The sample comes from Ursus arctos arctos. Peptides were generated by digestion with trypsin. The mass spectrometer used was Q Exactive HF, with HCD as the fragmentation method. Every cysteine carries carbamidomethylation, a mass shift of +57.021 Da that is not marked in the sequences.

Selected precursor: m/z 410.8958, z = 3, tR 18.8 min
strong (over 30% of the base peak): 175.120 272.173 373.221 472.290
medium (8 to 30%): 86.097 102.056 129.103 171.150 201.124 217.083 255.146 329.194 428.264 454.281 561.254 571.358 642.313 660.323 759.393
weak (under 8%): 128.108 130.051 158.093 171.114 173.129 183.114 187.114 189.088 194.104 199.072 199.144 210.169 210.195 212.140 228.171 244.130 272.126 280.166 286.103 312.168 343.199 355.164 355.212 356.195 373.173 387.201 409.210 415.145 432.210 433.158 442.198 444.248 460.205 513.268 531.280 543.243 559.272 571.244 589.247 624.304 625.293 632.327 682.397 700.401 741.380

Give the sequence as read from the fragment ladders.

The precursor, m/z 410.8958 with charge state 3+, has neutral mass 1229.666 Da.

y-ion ladder, read starting at the C-terminus, from H2O plus a proton (19.018):
y1 175.120: +156.102 = R
y2 272.173: +97.053 = P
y3 373.221: +101.048 = T
y4 472.290: +99.069 = V
y5 571.358: +99.068 = V
y6 700.401: +129.043 = E
What remains between the final y ion and the whole peptide (MH+)? 530.27 = a gap, left open

b fragments, read from the N-terminus, starting with one proton (1.007):
b2 228.171: +227.164 = a gap that may be K + V (this step gives no order)
b3 343.199: +115.028 = D
b4 444.248: +101.049 = T
b5 531.280: +87.032 = S
b6 660.323: +129.043 = E
b7 759.393: +99.070 = V

Together the steps give {227.164}DTSEVVTPR, with each open stretch written as its mass.

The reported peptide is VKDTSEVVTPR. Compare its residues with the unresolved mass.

The gap of 227.164 is VK, calculated 227.163.
Total: 1229.662 Da calculated, 1229.666 Da from the precursor.

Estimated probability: 95%
Lower-ranked matches: KVDTSEVVTPR 5%
Assigned peaks for the leading candidate:
| m/z | ion |
|---|---|
| 102.056 | immonium E |
| 158.093 | y1-NH3 |
| 171.150 | int(VV-CO) |
| 173.129 | int(VT-CO) |
| 175.120 | y1 |
| 183.114 | int(VT-H2O) |
| 187.114 | y3^2 |
| 189.088 | int(TS) |
| 199.072 | int(DT-H2O) |
| 199.144 | int(VV) |
| 201.124 | int(VT) |
| 217.083 | int(DT) |
| 228.171 | b2 |
| 244.130 | int(KD) |
| 255.146 | y2-NH3 |
| 272.173 | y2 |
| 343.199 | b3 |
| 355.212 | y3-H2O |
| 356.195 | y3-NH3 |
| 373.221 | y3 |
| 432.210 | int(KDTS) |
| 433.158 | int(DTSE) |
| 444.248 | b4 |
| 454.281 | y4-H2O |
| 472.290 | y4 |
| 513.268 | b5-H2O |
| 531.280 | b5 |
| 571.358 | y5 |
| 632.327 | a6 |
| 642.313 | b6-H2O |
| 660.323 | b6 |
| 682.397 | y6-H2O |
| 700.401 | y6 |
| 741.380 | b7-H2O |
| 759.393 | b7 |